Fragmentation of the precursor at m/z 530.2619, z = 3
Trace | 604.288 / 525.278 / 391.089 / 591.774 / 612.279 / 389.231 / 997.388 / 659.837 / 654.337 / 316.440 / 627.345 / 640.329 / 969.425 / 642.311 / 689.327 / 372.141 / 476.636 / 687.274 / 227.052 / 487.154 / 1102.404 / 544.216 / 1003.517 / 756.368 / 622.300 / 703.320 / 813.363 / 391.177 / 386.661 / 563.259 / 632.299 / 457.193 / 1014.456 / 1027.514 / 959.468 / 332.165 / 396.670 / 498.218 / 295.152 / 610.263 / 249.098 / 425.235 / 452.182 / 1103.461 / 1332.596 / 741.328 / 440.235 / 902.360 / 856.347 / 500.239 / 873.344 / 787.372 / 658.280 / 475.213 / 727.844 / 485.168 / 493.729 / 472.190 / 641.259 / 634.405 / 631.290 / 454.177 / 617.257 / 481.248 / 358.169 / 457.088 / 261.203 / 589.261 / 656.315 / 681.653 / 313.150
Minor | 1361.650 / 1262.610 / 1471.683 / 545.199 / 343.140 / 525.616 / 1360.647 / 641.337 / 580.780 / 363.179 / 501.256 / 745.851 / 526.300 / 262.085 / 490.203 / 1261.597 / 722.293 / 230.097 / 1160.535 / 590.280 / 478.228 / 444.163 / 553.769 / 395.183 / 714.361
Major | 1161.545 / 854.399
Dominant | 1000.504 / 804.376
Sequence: VEVTC[Carbamidomethyl]PVYDHEIK
Confidence: 0.99
PTMs: carbamidomethylation on C5; Chemical formula: C70H109N17O23S; Monoisotopic mass: 1587.7603 Da; Precursor error: +2.2 ppm; Intensity explained: 42%; Backbone bonds with an ion: 8 of 12; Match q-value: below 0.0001; Protein match: Polyphosphate kinase (ppk, A0A1M5IBI1); Protein positions: 618-630; Organism: Flavobacterium johnsoniae; Observed mass: 1587.764 Da
Fragment annotation: 389.231: y(3)+, 526.300: y(4)+, 641.337: y(5)+, 804.376: y(6)+, 1000.504: y(8)+, 1160.535: y(9)+, 580.780: y(9)++, 1261.597: y(10)+, 631.290: y(10)++, 1360.647: y(11)+, 589.261: b(5)+, 787.372: y(6)-NH3+, 622.300: y(10)-H2O++, 1471.683: y(12)-H2O+, 591.774: b(10)-H2O++, 475.213: internal PVYD, 545.199: internal YDHE, 612.279: internal PVYDH, 1361.650: y(11)+ isotope

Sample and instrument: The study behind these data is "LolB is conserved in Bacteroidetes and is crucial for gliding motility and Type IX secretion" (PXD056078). The sample derives from Flavobacterium johnsoniae. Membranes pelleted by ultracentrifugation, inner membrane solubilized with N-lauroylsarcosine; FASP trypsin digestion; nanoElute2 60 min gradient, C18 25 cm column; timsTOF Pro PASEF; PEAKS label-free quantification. Proteins were digested with trypsin. These spectra were measured on timsTOF Pro.